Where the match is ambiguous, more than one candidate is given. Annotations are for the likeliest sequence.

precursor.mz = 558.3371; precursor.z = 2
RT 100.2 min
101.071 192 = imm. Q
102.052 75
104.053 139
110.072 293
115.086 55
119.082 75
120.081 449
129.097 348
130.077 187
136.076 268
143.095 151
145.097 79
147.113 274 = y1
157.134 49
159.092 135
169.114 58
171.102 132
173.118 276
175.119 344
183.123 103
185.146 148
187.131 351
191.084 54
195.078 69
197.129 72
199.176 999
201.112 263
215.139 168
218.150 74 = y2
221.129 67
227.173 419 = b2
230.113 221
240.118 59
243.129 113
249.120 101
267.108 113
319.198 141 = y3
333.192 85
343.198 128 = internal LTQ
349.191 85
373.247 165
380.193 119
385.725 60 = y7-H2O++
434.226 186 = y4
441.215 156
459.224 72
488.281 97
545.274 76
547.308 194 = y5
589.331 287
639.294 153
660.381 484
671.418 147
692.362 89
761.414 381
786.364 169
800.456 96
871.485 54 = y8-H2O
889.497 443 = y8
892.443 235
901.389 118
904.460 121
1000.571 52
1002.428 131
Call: LLTQLLDTAK
P(correct): 99%
Formula: C50H90N12O16; Matched intensity: 19%; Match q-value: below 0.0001; Protein: Protein unc-45 homolog A (UNC45A, A0A1D5P9T4); Species: Gallus gallus; Observed mass: 1114.660 Da

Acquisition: Taxonomy: Gallus gallus. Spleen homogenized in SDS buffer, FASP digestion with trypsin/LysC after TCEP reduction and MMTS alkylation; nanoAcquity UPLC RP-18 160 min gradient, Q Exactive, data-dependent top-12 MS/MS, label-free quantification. The peptides come from proteins digested with trypsin. Instrument used: Q Exactive.